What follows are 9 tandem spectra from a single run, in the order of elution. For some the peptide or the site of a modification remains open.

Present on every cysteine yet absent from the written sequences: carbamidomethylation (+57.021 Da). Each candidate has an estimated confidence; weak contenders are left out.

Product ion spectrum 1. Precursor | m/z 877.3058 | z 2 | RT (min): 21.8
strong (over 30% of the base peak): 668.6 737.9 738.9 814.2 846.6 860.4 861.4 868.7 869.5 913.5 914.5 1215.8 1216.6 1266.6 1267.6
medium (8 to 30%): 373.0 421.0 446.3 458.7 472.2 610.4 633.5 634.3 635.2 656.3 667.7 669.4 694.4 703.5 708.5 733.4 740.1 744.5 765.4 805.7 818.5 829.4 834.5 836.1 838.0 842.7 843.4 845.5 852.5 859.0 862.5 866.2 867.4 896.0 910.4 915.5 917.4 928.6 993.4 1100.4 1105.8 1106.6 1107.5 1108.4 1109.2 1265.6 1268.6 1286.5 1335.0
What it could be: no peptide assigned

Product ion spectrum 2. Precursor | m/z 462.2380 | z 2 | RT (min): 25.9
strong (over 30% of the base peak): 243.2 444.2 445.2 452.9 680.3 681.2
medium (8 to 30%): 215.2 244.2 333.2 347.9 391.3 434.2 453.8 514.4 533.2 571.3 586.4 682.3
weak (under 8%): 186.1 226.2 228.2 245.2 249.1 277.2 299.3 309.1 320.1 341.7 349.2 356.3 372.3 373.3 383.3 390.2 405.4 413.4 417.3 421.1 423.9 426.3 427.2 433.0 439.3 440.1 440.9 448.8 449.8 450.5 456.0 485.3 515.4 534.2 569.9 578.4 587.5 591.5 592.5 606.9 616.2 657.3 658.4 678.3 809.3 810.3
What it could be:
1) HGASAGAAGPK (0.55)
Peak annotations: y(2)-18 at 226.2, y(4) at 372.3, precursor-18(2+) at 452.9, y(7) at 571.3, y(8) at 658.4, b(9) at 680.3, b(9) iso1 at 681.2

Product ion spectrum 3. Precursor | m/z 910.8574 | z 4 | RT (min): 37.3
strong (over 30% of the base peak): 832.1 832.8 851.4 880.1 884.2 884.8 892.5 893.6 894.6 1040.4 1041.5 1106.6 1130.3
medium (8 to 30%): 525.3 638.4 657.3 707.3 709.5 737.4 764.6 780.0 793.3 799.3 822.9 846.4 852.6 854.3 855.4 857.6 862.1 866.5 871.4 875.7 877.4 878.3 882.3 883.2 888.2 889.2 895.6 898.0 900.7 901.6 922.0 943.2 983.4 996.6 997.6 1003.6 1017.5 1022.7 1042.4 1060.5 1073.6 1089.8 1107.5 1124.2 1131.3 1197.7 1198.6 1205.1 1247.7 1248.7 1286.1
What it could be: unidentified

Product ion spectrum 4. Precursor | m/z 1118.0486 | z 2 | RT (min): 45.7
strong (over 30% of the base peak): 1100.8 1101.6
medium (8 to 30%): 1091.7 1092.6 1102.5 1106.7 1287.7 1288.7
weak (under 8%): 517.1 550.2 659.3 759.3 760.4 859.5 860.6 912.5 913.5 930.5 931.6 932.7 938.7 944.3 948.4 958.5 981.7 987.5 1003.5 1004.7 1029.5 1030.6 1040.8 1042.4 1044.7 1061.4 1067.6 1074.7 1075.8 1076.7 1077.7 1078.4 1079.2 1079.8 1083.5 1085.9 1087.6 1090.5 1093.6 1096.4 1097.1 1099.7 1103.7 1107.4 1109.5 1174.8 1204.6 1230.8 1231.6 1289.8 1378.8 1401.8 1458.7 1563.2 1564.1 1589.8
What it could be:
1) SWGGSATSTIGGGSAVVTAAASSPR (0.90)
Monoisotopic mass: 2234.0927 Da
Residues the ladder does not order: S1-I10, G12-S14, A19-R25
Peak annotations: y(7) at 659.3, y(8) at 760.4, y(9) at 859.5, y(9) iso1 at 860.6, b(10)-18 at 930.5, b(10) at 948.4, y(10) at 958.5, b(11)-18 at 987.5, y(11) at 1029.5, a(13) at 1091.7, y(14) at 1230.8, y(15) at 1287.7, y(15) iso1 at 1288.7

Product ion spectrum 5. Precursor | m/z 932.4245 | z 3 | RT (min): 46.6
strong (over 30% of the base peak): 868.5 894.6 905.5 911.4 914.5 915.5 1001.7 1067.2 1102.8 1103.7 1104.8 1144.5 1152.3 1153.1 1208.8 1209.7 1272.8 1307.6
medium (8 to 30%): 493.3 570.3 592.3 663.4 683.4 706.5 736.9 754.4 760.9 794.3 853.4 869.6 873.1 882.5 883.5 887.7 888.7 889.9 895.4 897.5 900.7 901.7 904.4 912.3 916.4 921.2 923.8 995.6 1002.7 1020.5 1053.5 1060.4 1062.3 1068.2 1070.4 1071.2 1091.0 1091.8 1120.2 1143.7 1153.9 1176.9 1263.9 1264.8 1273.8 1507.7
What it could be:
1) GGHQLVAMDELM[+15.9949]EDEELQALHEER (0.85)
Monoisotopic mass: 2794.2538 Da
Residues the ladder does not order: D9-E16, H21-R24
Peak annotations: b(5) at 493.3, y(4) at 570.3, b(6) at 592.3, b(7) at 663.4, y(5) at 683.4, y(6) at 754.4, b(8) at 794.3, y(7) at 882.5, y(7) iso1 at 883.5, y(22)(3+) at 894.6, y(8) at 995.6, y(16)(2+) at 1001.7, b(10)-18 at 1020.5, y(17)(2+) at 1067.2, y(18)(2+) at 1102.8, y(19)(2+) at 1152.3, y(20)(2+) at 1208.8, y(21)(2+) at 1272.8

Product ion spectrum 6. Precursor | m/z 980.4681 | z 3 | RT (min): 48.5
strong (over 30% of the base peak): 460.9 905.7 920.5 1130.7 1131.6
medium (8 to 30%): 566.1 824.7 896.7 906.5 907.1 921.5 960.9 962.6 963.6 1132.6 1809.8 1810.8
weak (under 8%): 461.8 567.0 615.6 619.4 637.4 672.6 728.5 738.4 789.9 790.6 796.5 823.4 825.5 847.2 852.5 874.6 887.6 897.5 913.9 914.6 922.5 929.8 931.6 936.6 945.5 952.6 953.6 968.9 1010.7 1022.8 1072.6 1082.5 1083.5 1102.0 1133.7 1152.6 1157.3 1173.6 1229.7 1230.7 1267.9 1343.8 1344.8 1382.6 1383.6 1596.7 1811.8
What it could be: no peptide assigned

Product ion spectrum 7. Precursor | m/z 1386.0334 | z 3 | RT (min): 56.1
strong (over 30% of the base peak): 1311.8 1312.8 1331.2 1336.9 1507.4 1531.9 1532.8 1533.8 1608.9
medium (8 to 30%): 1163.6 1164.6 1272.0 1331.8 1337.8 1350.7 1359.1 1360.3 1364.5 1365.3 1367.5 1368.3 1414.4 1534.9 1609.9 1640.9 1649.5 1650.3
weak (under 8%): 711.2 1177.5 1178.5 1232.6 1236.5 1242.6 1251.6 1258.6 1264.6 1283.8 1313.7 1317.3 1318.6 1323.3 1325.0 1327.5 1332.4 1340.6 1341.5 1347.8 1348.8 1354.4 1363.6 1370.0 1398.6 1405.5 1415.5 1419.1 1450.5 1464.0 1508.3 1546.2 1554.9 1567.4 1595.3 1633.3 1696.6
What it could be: not identified

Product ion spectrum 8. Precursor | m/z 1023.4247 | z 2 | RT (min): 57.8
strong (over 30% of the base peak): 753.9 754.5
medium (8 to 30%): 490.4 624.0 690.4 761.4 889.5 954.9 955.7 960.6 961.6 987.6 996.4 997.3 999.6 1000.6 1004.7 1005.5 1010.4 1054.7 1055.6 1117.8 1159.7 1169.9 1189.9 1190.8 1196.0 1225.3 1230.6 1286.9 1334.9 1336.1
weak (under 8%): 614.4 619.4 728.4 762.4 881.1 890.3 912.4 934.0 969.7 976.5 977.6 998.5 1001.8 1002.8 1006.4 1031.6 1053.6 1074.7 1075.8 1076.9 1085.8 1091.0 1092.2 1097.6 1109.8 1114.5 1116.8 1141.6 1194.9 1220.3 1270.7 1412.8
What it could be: unidentified

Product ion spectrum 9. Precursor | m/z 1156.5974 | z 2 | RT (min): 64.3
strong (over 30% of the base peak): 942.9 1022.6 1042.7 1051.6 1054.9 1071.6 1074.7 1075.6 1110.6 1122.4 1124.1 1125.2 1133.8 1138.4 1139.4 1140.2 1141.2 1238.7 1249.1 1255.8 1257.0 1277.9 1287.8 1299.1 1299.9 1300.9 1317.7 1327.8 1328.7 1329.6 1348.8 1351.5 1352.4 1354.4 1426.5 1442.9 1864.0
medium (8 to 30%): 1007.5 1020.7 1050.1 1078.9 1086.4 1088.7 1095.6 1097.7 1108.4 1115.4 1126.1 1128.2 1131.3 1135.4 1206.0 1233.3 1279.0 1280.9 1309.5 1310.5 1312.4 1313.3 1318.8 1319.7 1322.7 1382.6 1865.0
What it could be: not identified

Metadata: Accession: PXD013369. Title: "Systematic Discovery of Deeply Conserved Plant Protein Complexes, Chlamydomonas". Sample organism: Chlamydomonas reinhardtii. Conditions of this sample: run type: fraction series; material: whole cells; fraction: 50. The digesting enzyme was trypsin. Fragmentation used: CID. The fragment scans are low resolution (about ±0.5 m/z).